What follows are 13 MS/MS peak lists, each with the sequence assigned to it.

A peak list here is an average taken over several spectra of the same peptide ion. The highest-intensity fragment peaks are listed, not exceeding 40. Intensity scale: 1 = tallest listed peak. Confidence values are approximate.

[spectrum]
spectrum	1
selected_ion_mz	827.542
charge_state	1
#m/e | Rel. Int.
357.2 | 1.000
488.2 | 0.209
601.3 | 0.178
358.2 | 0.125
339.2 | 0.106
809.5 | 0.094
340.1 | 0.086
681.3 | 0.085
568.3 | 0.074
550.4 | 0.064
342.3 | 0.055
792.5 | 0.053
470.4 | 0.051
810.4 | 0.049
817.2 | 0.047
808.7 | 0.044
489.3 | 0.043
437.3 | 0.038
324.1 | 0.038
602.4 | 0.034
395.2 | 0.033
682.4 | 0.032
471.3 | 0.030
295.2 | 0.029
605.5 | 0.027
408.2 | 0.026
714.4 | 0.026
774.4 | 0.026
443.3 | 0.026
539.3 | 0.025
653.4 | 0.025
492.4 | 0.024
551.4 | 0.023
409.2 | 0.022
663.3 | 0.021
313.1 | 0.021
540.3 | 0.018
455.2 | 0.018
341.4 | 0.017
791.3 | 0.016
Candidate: LLLMPLK
How sure: 0.99
Assignments: 339.2 [y3-H2O], 357.2 [y3], 358.2 [y3 iso1], 488.2 [y4], 489.3 [y4 iso1], 601.3 [y5], 602.4 [y5 iso1], 681.3 [b6], 682.4 [b6 iso1], 809.5 [precursor-H2O]

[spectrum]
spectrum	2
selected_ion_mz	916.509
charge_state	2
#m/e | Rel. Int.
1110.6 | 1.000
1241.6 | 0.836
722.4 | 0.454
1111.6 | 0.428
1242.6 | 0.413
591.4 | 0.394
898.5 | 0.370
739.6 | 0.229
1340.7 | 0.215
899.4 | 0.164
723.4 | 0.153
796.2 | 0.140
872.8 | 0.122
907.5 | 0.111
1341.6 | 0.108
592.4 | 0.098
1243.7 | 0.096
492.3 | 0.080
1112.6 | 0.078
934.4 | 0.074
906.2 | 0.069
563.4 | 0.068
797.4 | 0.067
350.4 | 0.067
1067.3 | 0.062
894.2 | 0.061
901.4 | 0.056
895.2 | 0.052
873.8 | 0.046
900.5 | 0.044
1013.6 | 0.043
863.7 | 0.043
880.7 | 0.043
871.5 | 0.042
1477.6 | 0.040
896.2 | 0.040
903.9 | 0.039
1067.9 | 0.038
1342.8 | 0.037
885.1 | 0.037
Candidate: IQIHVMPDTPEIVLAR
How sure: 0.99
Assignments: 492.3 [b4], 563.4 [a5], 591.4 [b5], 592.4 [b5 iso1], 722.4 [b6], 723.4 [b6 iso1], 739.6 [y13^2+], 796.2 [y14^2+], 898.5 [y8], 899.4 [y8 iso1], 907.5 [precursor-H2O^2+], 934.4 [b8], 1013.6 [y9], 1110.6 [y10], 1111.6 [y10 iso1], 1241.6 [y11], 1242.6 [y11 iso1], 1340.7 [y12], 1341.6 [y12 iso1]

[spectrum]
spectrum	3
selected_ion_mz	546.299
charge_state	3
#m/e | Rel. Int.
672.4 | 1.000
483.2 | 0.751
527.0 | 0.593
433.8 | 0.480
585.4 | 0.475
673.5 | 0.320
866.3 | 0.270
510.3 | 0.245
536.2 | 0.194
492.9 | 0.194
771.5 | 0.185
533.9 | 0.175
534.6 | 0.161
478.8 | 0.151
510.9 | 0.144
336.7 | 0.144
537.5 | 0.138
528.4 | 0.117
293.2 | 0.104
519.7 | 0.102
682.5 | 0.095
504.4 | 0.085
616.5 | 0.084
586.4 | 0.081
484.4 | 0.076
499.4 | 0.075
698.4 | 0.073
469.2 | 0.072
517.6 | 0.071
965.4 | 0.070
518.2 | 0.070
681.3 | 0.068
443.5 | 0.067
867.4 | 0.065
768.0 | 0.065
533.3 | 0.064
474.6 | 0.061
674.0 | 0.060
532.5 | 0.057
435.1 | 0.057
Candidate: LC(+57.02)NPPVNAVSPTVIR
How sure: 0.90
Assignments: 293.2 [y5^2+], 336.7 [y6^2+], 433.8 [b8^2+], 478.8 [y9^2+], 483.2 [b9^2+], 527.0 [b10^2+], 528.4 [y10^2+], 585.4 [y5], 586.4 [y5 iso1], 616.5 [y12-H2O^2+], 672.4 [y6], 673.5 [y6 iso1], 681.3 [b6], 682.5 [y13^2+], 771.5 [y7], 866.3 [b8], 867.4 [b8 iso1], 965.4 [b9]

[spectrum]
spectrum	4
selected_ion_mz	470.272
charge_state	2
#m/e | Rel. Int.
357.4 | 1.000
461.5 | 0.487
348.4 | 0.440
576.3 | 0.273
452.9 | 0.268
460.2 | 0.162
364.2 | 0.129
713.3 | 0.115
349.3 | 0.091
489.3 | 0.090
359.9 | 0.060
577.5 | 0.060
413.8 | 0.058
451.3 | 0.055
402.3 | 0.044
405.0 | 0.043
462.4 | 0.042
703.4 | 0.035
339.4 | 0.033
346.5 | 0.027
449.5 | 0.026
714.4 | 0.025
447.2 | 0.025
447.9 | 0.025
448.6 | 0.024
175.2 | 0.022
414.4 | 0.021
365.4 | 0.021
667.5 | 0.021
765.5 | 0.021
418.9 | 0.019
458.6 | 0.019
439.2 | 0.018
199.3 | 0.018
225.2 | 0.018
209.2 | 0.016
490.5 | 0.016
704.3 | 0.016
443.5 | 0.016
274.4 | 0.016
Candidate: LLHSSGAVR
How sure: 0.99
Assignments: 175.2 [y1], 209.2 [b2-H2O], 348.4 [y7-H2O^2+], 357.4 [y7^2+], 364.2 [b3], 365.4 [b3 iso1], 402.3 [y4], 413.8 [y8^2+], 451.3 [b4], 461.5 [precursor-H2O^2+], 489.3 [y5], 576.3 [y6], 713.3 [y7], 714.4 [y7 iso1], 765.5 [b8]

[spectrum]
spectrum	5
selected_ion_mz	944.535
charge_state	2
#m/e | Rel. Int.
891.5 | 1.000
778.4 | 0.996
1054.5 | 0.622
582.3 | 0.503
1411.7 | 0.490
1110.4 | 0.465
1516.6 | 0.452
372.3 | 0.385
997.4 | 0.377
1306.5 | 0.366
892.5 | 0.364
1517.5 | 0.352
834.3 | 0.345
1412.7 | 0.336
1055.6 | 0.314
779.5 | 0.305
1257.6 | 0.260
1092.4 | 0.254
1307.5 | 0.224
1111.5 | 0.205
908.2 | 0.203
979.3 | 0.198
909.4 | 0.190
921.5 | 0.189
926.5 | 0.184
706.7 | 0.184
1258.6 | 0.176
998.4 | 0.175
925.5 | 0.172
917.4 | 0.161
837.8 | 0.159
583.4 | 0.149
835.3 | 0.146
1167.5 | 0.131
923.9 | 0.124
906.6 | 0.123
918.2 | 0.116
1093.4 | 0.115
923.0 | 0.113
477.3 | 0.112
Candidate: ITFDPFLYLPVPLPQK
How sure: 0.99
Assignments: 372.3 [y3], 477.3 [b4], 582.3 [y5], 583.4 [y5 iso1], 706.7 [y12^2+], 778.4 [y7], 779.5 [y7 iso1], 834.3 [b7], 835.3 [b7 iso1], 837.8 [y14^2+], 891.5 [y8], 892.5 [y8 iso1], 979.3 [b8-H2O], 997.4 [b8], 998.4 [b8 iso1], 1054.5 [y9], 1055.6 [y9 iso1], 1092.4 [b9-H2O], 1093.4 [b9-H2O iso1], 1110.4 [b9], 1111.5 [b9 iso1], 1167.5 [y10], 1306.5 [b11], 1307.5 [b11 iso1], 1411.7 [y12], 1412.7 [y12 iso1], 1516.6 [b13], 1517.5 [b13 iso1]

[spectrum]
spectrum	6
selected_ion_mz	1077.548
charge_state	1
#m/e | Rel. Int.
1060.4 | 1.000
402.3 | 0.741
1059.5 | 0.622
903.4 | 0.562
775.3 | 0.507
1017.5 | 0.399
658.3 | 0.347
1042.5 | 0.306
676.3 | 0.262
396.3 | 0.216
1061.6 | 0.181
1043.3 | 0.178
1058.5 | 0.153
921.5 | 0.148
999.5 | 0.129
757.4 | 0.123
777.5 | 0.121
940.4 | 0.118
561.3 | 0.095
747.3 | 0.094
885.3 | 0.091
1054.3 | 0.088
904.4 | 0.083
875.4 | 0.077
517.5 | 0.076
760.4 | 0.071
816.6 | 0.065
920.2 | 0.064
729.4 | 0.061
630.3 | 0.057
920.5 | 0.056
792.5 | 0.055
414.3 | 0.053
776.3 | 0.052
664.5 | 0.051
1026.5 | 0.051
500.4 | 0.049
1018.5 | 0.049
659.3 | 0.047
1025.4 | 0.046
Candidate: HYLFDVQR
How sure: 0.99
Assignments: 402.3 [y3], 561.3 [b4], 658.3 [b5-H2O], 659.3 [b5-H2O iso1], 676.3 [b5], 747.3 [a6], 757.4 [b6-H2O], 775.3 [b6], 776.3 [b6 iso1], 777.5 [y6], 885.3 [b7-H2O], 903.4 [b7], 904.4 [b7 iso1], 940.4 [y7], 1059.5 [precursor-H2O]

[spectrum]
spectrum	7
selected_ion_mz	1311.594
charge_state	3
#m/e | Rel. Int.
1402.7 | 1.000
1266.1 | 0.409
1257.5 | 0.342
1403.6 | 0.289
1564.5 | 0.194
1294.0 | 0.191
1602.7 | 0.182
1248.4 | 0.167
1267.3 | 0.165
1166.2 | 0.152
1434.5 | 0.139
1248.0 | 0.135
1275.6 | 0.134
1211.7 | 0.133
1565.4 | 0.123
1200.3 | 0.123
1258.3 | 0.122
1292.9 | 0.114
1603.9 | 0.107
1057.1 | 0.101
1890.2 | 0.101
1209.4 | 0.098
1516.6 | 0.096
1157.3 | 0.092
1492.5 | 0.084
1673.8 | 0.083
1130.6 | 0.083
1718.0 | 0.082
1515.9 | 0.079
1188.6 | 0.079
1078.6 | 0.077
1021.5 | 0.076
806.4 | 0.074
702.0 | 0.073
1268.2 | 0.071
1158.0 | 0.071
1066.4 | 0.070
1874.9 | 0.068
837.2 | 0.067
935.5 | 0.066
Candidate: LEEQVQDDHEEGSFTEGLSEASLPSGLLEGSAEDAEK
How sure: 0.90
Assignments: 702.0 [y14^2+], 806.4 [y8], 935.5 [y9], 1021.5 [y21-H2O^2+], 1057.1 [b19-H2O^2+], 1130.6 [b20^2+], 1157.3 [b21-H2O^2+], 1166.2 [b21^2+], 1209.4 [b22^2+], 1257.5 [b23-H2O^2+ or b23-NH3^2+], 1266.1 [b23^2+], 1402.7 [y14], 1403.6 [y14 iso1], 1515.9 [y15], 1564.5 [b29^2+], 1602.7 [y16], 1673.8 [y17]

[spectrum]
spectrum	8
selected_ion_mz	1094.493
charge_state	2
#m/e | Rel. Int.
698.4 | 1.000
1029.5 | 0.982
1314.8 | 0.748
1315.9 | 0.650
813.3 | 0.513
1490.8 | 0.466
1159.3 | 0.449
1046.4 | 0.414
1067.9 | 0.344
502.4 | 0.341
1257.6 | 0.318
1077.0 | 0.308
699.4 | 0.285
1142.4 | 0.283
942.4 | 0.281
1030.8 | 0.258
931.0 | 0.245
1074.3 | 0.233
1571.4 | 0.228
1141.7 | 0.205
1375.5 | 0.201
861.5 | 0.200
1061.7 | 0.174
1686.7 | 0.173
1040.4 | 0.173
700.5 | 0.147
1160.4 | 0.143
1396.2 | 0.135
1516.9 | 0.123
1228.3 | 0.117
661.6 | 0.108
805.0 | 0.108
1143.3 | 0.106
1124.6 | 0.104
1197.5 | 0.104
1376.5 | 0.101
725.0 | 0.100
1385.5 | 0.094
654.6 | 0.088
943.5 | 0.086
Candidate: LGDEDSWQDLSEDPVAQQR
How sure: 0.99
Assignments: 502.4 [y4], 698.4 [y6], 699.4 [y6 iso1], 813.3 [y7], 942.4 [y8], 943.5 [y8 iso1], 1029.5 [y9], 1046.4 [b9], 1124.6 [y10-H2O], 1142.4 [y10 or b10-NH3], 1159.3 [b10], 1160.4 [b10 iso1], 1228.3 [b11-H2O], 1257.6 [y11], 1375.5 [b12], 1376.5 [b12 iso1], 1385.5 [y12], 1490.8 [b13], 1686.7 [b15]

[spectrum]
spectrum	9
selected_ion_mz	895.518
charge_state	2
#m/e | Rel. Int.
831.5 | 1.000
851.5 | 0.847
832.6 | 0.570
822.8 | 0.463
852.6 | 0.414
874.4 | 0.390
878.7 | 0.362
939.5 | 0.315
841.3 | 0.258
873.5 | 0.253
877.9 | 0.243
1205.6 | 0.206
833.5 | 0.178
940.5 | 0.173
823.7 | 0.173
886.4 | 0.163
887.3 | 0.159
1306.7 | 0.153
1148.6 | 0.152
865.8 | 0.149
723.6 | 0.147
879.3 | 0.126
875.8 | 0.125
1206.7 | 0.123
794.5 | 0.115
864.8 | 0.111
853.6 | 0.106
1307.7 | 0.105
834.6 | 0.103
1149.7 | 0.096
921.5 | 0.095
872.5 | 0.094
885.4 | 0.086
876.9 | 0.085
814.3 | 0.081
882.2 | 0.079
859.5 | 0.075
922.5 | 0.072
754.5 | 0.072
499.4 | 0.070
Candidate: KGQGLTGPSLPPGTPVRK
How sure: 0.90
Assignments: 499.4 [y4], 754.5 [y7], 831.5 [y17^2+], 851.5 [y8], 852.6 [y8 iso1], 886.4 [precursor-H2O^2+], 921.5 [b10-H2O], 939.5 [b10], 940.5 [b10 iso1], 1148.6 [y11], 1149.7 [y11 iso1], 1205.6 [y12], 1206.7 [y12 iso1], 1306.7 [y13], 1307.7 [y13 iso1]

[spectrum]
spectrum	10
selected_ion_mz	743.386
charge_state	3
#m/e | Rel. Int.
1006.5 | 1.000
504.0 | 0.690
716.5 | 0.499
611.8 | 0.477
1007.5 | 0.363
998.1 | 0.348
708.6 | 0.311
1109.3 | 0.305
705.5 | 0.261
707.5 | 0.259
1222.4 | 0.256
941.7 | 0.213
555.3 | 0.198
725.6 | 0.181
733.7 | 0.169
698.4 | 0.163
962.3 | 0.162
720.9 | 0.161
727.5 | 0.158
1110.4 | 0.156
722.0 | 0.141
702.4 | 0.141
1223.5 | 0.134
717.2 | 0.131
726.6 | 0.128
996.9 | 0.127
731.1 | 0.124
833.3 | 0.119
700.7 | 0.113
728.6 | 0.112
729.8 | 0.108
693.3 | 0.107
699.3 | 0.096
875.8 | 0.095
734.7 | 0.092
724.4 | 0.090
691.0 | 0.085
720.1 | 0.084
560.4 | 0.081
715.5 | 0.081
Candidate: NFQQLAMEFLPQYSALISK
How sure: 0.90
Assignments: 504.0 [y9^2+], 555.3 [b9^2+], 560.4 [y10^2+], 611.8 [b10^2+], 698.4 [y12^2+], 702.4 [b6], 724.4 [b12^2+], 833.3 [b7], 875.8 [b15-H2O^2+], 941.7 [b16^2+], 962.3 [b8], 998.1 [b17^2+], 1006.5 [y9], 1007.5 [y9 iso1], 1109.3 [b9], 1110.4 [b9 iso1], 1222.4 [b10], 1223.5 [b10 iso1]

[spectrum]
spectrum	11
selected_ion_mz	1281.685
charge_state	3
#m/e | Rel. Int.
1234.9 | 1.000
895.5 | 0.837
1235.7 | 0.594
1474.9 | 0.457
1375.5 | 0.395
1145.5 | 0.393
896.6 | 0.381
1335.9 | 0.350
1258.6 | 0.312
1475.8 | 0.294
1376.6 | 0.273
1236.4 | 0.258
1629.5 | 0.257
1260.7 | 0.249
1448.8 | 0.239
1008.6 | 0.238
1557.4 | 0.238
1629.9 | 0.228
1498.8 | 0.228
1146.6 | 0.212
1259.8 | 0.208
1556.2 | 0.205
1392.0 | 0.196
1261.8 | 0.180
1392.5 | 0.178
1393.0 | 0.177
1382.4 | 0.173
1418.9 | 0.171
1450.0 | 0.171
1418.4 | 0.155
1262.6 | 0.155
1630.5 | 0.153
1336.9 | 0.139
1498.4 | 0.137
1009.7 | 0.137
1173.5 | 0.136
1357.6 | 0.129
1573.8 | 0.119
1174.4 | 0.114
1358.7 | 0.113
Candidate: LQESKFDVLLSDPVAAC(+57.02)GELIAEVLHIPFLYSLR
How sure: 0.90
Assignments: 895.5 [y7], 896.6 [y7 iso1], 1008.6 [y8], 1009.7 [y8 iso1], 1145.5 [y9], 1146.6 [y9 iso1], 1173.5 [b10], 1174.4 [b10 iso1], 1234.9 [y22^2+], 1258.6 [y10], 1260.7 [b11], 1261.8 [b11 iso1], 1335.9 [y24^2+], 1357.6 [y11 or b12-H2O], 1375.5 [b12], 1376.6 [b12 iso1], 1392.0 [y25^2+], 1418.4 [b26^2+], 1448.8 [y26^2+], 1474.9 [b27^2+], 1498.8 [y27^2+], 1556.2 [y28^2+], 1629.5 [y29^2+]

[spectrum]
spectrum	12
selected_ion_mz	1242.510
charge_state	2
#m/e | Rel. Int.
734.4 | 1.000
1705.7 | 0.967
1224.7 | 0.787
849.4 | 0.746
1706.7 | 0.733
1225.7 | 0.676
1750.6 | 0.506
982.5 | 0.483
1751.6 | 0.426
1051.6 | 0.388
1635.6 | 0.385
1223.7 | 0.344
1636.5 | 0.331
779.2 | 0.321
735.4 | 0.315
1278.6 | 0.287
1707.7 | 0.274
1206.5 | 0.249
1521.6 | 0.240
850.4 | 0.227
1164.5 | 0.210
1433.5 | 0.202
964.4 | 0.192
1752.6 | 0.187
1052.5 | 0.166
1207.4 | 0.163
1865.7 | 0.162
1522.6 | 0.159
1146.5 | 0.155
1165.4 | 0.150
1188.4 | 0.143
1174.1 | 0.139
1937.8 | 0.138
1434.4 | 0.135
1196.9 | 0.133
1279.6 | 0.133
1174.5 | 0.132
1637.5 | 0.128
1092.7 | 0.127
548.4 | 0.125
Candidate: HYSC(+57.02)AC(+57.02)PSGWNLSDDSVNC(+57.02)VR
How sure: 0.99
Assignments: 548.4 [y4 or b4], 734.4 [y6], 735.4 [y6 iso1], 779.2 [b6], 849.4 [y7], 850.4 [y7 iso1], 964.4 [y8], 1051.6 [y9], 1052.5 [y9 iso1], 1092.7 [y19^2+], 1146.5 [y10-H2O], 1164.5 [y10], 1165.4 [y10 iso1], 1174.1 [y20^2+], 1188.4 [b10-H2O], 1206.5 [b10], 1207.4 [b10 iso1], 1278.6 [y11], 1279.6 [y11 iso1], 1433.5 [b12], 1434.4 [b12 iso1], 1521.6 [y13], 1522.6 [y13 iso1], 1635.6 [b14], 1636.5 [b14 iso1], 1705.7 [y15], 1706.7 [y15 iso1], 1750.6 [b15], 1751.6 [b15 iso1], 1865.7 [y16]

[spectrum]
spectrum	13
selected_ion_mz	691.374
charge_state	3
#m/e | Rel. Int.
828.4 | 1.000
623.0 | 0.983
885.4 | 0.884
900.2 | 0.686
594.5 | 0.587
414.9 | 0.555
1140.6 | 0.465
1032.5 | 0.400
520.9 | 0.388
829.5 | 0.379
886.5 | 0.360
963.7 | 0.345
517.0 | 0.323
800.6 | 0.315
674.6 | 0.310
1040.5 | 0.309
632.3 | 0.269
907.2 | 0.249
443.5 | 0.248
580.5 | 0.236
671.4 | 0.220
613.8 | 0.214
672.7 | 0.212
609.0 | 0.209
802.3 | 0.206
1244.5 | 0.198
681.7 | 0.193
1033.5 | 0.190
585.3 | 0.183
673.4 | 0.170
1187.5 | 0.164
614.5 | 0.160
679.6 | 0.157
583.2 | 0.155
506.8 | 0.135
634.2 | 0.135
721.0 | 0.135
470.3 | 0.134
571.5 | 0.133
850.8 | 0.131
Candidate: KTGQLFHIDFGHILGNFK
How sure: 0.90
Assignments: 517.0 [y9^2+], 520.9 [b9^2+], 585.3 [b10-H2O^2+], 594.5 [b10^2+], 613.8 [b11-H2O^2+], 623.0 [b11^2+], 673.4 [y6-H2O], 828.4 [y7], 885.4 [y8], 886.5 [y8 iso1], 963.7 [b17^2+], 1032.5 [y9], 1033.5 [y9 iso1], 1040.5 [b9], 1187.5 [b10], 1244.5 [b11]

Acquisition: Taxonomy: Rattus norvegicus. Note that fragmentation was by CID. Expect fragment mass errors of up to 0.5 m/z.